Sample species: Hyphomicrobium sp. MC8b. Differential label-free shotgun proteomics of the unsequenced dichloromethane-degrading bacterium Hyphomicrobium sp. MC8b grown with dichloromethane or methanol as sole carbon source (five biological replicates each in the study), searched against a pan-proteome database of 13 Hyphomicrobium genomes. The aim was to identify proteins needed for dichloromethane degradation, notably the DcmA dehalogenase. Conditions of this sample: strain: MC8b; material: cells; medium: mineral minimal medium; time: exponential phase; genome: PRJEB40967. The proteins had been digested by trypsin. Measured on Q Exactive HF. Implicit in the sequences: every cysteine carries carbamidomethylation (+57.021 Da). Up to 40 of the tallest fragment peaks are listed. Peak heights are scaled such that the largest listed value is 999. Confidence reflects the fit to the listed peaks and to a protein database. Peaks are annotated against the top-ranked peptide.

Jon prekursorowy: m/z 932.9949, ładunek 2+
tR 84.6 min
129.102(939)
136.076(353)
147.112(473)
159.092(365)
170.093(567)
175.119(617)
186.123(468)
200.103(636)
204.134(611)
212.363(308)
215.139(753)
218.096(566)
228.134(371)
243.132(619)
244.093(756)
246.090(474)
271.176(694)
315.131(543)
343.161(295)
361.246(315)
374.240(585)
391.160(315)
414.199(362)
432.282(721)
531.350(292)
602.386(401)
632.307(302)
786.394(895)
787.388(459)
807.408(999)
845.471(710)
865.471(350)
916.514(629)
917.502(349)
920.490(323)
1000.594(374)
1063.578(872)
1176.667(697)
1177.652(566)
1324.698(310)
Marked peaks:
147.112: y_1
361.246: y_3
432.282: y_4
531.350: y_5
602.386: y_6
845.471: y_9
916.514: y_10
1063.578: y_11
1176.667: y_12
200.103: b_3
414.199: b_5
129.102: y_1-H2O
228.134: AGV internal
244.093: GAD internal
315.131: AGAD internal
343.161: VDQ internal
391.160: DQF internal
Call: AAGVDQFLFAGADAVATLK
Confidence: firm
Modifications: none
Formula: C85H133N21O26
Calculated monoisotopic mass: 1863.9731 Da
Intensity explained: 44%
Neutral mass: 1863.975 Da
Order not fixed by the main ion series: A1-G3, V4-D5, Q6-F7, G11-D13, T17-L18